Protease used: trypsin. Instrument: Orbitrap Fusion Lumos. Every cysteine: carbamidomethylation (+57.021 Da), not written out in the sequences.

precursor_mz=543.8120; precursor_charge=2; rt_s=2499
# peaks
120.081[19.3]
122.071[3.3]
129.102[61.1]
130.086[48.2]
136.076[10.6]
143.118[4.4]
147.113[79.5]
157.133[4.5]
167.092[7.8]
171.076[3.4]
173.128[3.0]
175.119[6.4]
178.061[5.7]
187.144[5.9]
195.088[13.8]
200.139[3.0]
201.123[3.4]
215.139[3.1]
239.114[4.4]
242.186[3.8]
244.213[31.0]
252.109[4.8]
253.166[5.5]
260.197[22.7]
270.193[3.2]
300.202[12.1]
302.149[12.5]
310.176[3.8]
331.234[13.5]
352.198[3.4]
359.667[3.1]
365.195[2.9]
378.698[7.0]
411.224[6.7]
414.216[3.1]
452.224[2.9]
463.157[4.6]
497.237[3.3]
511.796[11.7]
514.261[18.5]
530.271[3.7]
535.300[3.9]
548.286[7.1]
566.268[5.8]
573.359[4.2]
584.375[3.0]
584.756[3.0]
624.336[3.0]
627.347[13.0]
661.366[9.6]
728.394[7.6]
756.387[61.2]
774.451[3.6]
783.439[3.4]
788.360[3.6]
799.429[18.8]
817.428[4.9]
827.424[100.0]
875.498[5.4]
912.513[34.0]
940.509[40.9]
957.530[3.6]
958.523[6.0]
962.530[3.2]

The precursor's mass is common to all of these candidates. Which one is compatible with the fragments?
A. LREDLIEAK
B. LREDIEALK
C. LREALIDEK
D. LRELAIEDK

LREDIEALK, candidate B. How many b and y ions does each candidate match? 7 for A, 13 for B, 4 for C and 4 for D.

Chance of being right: 99%
Peak assignments:
827.424	b_7
147.113	y_1
756.387	b_6
129.102	y_1-H2O
130.086	y_1-NH3
940.509	b_8
912.513	a_8
260.197	y_2
799.429	a_7
514.261	b_4
331.234	y_3
627.347	b_5
728.394	a_6
378.698	b_6^2
253.166	b_2-NH3
817.428	y_7
573.359	y_5
535.300	parent-NH3^2
242.186	y_2-H2O
497.237	b_4-NH3
270.193	b_2
414.216	b_7^2
Probably co-isolated: GHGLSNTSTILHTYK, charge 3, m/z 543.62; its peaks: b_2 195.088, b_3 252.109, y_2 310.176, b_4 365.195, y_3 411.224, b_5 452.224, y_4 548.286, b_6 566.268, y_5 661.366, y_6 774.451, y_7 875.498, y_8 962.530